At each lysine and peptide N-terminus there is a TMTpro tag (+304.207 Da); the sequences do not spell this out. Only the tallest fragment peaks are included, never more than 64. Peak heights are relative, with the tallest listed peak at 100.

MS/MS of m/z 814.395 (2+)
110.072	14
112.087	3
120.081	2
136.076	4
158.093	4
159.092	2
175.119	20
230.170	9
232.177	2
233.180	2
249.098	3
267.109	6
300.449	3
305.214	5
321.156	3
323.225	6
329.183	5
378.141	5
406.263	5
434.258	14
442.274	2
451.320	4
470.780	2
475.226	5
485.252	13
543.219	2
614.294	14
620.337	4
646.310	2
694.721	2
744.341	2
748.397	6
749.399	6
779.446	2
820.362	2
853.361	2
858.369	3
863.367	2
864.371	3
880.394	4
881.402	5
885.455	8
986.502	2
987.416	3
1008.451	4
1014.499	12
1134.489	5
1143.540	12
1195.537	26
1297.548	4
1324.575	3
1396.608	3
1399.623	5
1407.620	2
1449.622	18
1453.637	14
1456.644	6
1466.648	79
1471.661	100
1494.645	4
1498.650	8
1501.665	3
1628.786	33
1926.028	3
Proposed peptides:
1) EWQHEEFYR (99%)
PTMs: only the fixed ones | Matched intensity: 28% | Bond coverage: 7 of 8 | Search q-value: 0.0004 | Residues the ladder does not order: F7-Y8
Peak annotations:
175.119  y_1
614.294  y_4
110.072  immonium H
434.258  b_1
485.252  y_3
1143.540  b_6
1014.499  b_5
885.455  b_4
748.397  b_3
305.214  intact tag
406.263  a_1
620.337  b_2
136.076  immonium Y
158.093  y_1-17
880.394  y_6
1008.451  y_7
321.156  y_2-17
112.087  immonium R-17
986.502  a_5
120.081  immonium F
863.367  y_6-17
543.219  int(HEEF)
159.092  immonium W

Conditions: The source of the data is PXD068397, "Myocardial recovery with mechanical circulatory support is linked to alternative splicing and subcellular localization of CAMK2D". Organism: Homo sapiens. The proteins underwent trypsin digestion. What were the spectra measured on? Q Exactive HF-X. The peak lists were processed by MaxQuant, which moves fragments of known charge to their 1+ m/z.